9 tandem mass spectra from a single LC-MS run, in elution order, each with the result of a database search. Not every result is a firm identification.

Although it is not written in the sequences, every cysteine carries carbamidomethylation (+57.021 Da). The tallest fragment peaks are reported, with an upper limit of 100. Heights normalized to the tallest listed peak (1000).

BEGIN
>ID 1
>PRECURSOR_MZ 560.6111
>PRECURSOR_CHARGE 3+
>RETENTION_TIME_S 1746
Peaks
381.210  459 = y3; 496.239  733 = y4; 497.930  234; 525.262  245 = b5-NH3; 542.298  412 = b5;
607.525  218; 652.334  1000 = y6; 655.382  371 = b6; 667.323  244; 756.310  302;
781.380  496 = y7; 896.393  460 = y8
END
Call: KVGEQLEDEGVDSFK
How sure: 0.99
Mods: none
Calculated monoisotopic mass: 1678.8050 Da
Precursor error: +3.9 ppm
Matched intensity: 81%
Neutral mass: 1678.811 Da

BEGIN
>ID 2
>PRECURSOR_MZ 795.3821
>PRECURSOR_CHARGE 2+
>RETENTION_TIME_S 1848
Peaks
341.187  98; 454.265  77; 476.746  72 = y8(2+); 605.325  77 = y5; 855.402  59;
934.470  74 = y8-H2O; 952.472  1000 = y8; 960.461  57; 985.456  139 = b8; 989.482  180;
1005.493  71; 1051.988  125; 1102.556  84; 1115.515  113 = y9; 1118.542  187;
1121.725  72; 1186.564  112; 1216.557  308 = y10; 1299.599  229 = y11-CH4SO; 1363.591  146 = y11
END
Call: IIM(+15.99)TM(+31.99)PSYTSLER
How sure: 0.40
Neutral mass: 1588.750 Da

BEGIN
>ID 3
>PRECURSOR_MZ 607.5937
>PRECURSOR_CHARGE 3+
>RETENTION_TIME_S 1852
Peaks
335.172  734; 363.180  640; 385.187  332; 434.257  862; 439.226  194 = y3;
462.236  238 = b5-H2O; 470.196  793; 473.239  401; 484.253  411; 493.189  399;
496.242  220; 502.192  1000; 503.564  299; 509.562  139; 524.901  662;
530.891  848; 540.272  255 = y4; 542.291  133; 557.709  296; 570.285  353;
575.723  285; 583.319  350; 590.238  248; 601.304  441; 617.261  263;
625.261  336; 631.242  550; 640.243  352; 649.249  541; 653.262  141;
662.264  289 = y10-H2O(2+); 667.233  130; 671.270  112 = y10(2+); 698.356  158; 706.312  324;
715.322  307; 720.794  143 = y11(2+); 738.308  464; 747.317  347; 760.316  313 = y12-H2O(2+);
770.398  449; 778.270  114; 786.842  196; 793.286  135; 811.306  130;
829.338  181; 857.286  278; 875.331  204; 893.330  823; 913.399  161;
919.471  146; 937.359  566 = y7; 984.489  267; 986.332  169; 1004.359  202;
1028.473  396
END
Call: EGPPVFEQPEM(+15.99)TYEK + an aluminium ion in place of three protons (+23.958 Da) (site open)
How sure: 0.40
Neutral mass: 1819.759 Da

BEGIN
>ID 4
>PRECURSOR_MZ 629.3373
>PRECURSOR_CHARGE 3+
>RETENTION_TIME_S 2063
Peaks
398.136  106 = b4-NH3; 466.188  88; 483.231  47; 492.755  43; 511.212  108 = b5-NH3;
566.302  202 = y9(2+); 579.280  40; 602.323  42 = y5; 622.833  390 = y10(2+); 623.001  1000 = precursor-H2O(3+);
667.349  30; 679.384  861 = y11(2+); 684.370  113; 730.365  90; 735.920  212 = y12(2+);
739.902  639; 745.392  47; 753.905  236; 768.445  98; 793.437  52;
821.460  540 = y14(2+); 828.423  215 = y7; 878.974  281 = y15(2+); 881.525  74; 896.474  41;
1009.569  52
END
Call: QDGNILLFRPEENAIR as its M+1 isotope
How sure: 0.99
Mods: none
Calculated monoisotopic mass: 1883.9854 Da
Matched intensity: 70%
Neutral mass: 1884.990 Da (M+1 peak)

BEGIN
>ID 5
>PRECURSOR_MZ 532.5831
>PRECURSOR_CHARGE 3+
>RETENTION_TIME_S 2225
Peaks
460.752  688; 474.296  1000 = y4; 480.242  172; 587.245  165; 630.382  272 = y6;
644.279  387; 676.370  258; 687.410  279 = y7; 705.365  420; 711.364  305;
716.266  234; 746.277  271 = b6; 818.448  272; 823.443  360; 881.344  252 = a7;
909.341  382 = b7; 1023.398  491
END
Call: AWVYSDYGGVDVLK and an aluminium ion in place of three protons (+23.958 Da), position not fixed by the fragments
How sure: 0.40
Neutral mass: 1594.727 Da

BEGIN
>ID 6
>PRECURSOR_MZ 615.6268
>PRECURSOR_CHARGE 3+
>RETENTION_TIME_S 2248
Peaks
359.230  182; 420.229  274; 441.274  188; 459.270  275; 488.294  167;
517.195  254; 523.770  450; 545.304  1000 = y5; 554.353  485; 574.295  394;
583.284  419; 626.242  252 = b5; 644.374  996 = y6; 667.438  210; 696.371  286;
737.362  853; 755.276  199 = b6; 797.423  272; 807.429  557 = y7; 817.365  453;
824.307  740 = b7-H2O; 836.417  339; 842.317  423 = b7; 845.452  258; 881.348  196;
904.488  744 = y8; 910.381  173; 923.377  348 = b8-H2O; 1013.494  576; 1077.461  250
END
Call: EFVPEESVPYVGEALR, carrying an aluminium ion in place of three protons (+23.958 Da) at an undetermined site
How sure: 0.40
Neutral mass: 1843.859 Da

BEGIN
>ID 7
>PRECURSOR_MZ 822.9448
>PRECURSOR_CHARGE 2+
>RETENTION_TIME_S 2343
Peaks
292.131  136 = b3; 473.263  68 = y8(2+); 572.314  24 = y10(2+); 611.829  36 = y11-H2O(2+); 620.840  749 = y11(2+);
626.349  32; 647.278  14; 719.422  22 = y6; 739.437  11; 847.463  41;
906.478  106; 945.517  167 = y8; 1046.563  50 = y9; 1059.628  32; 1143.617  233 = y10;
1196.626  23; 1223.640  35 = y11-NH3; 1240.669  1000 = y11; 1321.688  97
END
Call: SGFIPPTPEFINGLR
How sure: 0.90
Mods: none
Calculated monoisotopic mass: 1643.8671 Da
Precursor error: +4.8 ppm
Matched intensity: 88%
Neutral mass: 1643.875 Da

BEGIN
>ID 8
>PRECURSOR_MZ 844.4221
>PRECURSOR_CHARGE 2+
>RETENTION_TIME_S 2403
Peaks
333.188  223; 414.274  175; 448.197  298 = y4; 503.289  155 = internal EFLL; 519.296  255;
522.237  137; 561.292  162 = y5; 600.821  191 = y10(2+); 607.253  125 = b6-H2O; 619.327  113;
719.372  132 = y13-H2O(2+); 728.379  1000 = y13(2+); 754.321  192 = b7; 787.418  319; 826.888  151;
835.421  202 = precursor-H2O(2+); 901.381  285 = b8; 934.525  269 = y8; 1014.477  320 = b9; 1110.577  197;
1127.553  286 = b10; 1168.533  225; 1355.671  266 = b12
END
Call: (+27.99)-GFPGTHEFLLLDEGK
How sure: 0.80
Neutral mass: 1686.830 Da

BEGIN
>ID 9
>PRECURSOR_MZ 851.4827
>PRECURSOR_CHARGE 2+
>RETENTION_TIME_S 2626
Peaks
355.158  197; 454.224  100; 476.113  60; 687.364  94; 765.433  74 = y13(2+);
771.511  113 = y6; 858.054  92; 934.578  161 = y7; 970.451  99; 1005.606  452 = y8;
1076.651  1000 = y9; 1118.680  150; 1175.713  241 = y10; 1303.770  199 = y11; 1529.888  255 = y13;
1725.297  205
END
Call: ATPEQVAAYTLK(+27.99)LLR
How sure: 0.60
Also possible: ATPEQVAAYT(+27.99)LKLLR, probability 0.30
The doubt is over which residue is modified.
Neutral mass: 1700.951 Da

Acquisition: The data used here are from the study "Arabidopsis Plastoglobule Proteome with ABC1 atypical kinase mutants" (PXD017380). Source species: Arabidopsis thaliana. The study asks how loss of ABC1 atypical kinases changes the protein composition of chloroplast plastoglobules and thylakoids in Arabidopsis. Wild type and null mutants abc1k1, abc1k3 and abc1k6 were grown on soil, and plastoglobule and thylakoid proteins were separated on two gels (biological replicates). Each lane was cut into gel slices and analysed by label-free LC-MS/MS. The sample: strain: Col-0; time: 2.5 weeks growth; medium: soil, 16 hour photoperiod. Proteolysis was carried out with trypsin. Measurements were performed with Q Exactive as the instrument.